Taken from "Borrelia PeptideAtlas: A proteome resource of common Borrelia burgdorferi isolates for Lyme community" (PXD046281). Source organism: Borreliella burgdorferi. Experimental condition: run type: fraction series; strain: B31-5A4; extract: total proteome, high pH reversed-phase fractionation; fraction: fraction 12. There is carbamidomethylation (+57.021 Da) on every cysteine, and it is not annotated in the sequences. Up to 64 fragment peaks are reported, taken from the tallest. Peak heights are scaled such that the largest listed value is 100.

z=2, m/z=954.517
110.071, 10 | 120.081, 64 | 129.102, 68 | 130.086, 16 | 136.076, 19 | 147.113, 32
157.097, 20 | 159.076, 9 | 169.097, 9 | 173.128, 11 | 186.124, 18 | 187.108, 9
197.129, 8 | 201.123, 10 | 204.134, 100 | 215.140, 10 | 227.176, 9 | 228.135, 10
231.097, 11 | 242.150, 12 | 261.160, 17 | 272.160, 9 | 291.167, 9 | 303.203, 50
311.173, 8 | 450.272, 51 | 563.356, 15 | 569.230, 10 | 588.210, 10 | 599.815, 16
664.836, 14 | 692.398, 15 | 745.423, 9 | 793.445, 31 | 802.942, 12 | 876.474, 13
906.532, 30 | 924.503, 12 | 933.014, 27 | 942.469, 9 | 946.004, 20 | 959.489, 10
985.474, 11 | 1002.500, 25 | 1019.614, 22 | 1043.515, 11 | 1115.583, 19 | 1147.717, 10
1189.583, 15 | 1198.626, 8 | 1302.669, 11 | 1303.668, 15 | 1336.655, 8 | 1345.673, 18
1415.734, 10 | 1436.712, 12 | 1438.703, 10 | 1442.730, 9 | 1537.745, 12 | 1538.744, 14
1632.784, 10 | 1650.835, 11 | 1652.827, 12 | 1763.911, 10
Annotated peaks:
| m/z | ion |
|---|---|
| 204.134 | y2 |
| 129.102 | y1-H2O |
| 120.081 | imm F |
| 450.272 | y4 |
| 303.203 | y3 |
| 147.113 | y1 |
| 793.445 | y7 |
| 906.532 | y8 |
| 1019.614 | y9 |
| 157.097 | int. VG |
| 186.124 | y2-H2O |
| 261.160 | int. IF |
| 599.815 | b10-NH3^2 |
| 130.086 | y1-NH3 |
| 563.356 | y5 |
| 692.398 | y6 |
| 876.474 | y15^2 |
| 231.097 | int. TE |
| 215.140 | int. LT |
| 1147.717 | y10 |
| 187.108 | y2-NH3 |
| 227.176 | int. LL |
| 745.423 | y13^2 |
| 197.129 | int. LT-H2O |
Best candidate: [Acetyl]-LFDNNNKLLTEIFVGK via the M+1 peak (0.50) or [Acetyl]-LFDNNN[Deamidated]KLLTEIFVGK (0.15) or [Acetyl]-LFDN[Deamidated]NNKLLTEIFVGK (0.10) or [Acetyl]-LFDNN[Deamidated]NKLLTEIFVGK (0.10)